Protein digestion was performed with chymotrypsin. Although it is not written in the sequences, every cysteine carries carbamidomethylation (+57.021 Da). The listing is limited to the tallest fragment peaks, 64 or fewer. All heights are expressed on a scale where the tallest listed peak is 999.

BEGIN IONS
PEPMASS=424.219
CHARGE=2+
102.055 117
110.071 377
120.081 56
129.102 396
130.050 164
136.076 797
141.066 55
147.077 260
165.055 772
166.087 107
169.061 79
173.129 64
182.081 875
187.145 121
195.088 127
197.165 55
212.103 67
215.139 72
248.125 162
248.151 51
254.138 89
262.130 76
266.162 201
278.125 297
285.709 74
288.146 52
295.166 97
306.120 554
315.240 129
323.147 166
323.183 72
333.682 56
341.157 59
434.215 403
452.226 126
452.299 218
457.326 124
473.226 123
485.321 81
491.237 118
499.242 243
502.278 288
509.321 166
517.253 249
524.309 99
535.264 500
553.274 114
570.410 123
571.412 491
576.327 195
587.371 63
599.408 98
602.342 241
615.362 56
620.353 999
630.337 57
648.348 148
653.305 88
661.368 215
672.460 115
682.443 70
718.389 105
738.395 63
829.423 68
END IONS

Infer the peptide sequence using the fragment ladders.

Given a precursor m/z of 424.219 and a charge of 2+, the neutral mass equals 846.423 Da.

y ions, from the C-terminus, starting at water plus a proton (19.018):
y1 182.081: +163.063 = Y
y2 295.166: +113.085 = L/I
y4 524.309: +229.143 = possibly K + T (order not shown)
y5 661.368: +137.059 = H
y6 718.389: +57.021 = G
Remainder from the last y ion to MH+: 129.04 = E

From the N-terminus, the b series, with one proton (1.007) as its origin:
b? 452.226: +451.219 = an open gap
b? 553.274: +101.048 = T
What remains between the final b ion and the whole peptide (MH+, less water)? 276.15 = possibly L/I + Y (order not shown)

The complement of y 524.309 lies 128.10 from b 452.226: K

matched_peptide = EGHKTLY; calculated_mass = 846.424 Da. The steps do not tell L from I, so the letters chosen there are not shown by the ladders.

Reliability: almost certain
Matched peaks: 182.08 [y1]; 295.17 [y2]; 524.31 [y4]; 661.37 [y5]; 718.39 [y6]; 452.23 [b4]; 553.27 [b5]; 333.68 [b6++]; 169.06 [b2-H2O]; 306.12 [b3-H2O]; 434.22 [b4-H2O]; 535.26 [b5-H2O]; 648.35 [b6-H2O]; 102.06 [a1]; 323.18 [GHK internal]; 110.07 [imm(H)]; 136.08 [imm(Y)]